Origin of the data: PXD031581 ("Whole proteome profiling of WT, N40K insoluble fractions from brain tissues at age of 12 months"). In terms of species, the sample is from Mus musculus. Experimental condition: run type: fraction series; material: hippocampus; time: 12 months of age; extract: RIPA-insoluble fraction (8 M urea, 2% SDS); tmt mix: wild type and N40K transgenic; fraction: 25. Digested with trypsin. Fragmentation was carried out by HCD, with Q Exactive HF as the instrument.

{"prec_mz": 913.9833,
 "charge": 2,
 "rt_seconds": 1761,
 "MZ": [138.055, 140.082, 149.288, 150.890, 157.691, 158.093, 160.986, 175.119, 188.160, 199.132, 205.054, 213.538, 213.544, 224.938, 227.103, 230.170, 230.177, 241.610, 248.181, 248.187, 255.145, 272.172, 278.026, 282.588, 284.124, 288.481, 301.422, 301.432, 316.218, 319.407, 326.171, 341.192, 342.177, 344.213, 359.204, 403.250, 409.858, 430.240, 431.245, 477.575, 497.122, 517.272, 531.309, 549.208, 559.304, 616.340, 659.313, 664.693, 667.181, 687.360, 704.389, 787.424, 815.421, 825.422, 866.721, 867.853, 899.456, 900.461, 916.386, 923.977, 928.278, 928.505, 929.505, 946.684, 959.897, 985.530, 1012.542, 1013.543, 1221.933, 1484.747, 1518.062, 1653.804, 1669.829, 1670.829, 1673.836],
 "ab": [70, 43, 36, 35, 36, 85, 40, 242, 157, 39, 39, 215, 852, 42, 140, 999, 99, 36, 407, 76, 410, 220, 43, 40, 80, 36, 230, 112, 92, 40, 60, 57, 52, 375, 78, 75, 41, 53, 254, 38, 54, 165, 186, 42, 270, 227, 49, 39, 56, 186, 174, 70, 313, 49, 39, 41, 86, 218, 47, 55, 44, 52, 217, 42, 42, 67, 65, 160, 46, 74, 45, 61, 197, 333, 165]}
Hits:
  (+229.16)-NSQQQLGPEVSASPR (high, 99%)
Molecular formula: C73[13C]4H128N23[15N]O27 | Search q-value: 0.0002 | Taxon: Mus musculus | Precursor neutral mass: 1825.952 Da | Residues whose order the peaks leave open: P8-E9
Fragment ions: 230.170 tag ion; 255.145 y2-NH3; 344.213 b1; 815.421 b5; 559.304 b3; 431.245 b2; 175.119 y1; 616.340 y6; 272.172 y2; 531.309 a3; 687.360 b4; 517.272 y5; 316.218 a1; 899.456 y9; 158.093 y1-NH3; 284.124 internal-GPE; 359.204 y3; 403.250 a2; 787.424 a5; 985.530 b7; 1012.542 y10; 326.171 internal-PEV; 341.192 y3-H2O; 430.240 y4; 342.177 y3-NH3; 928.505 b6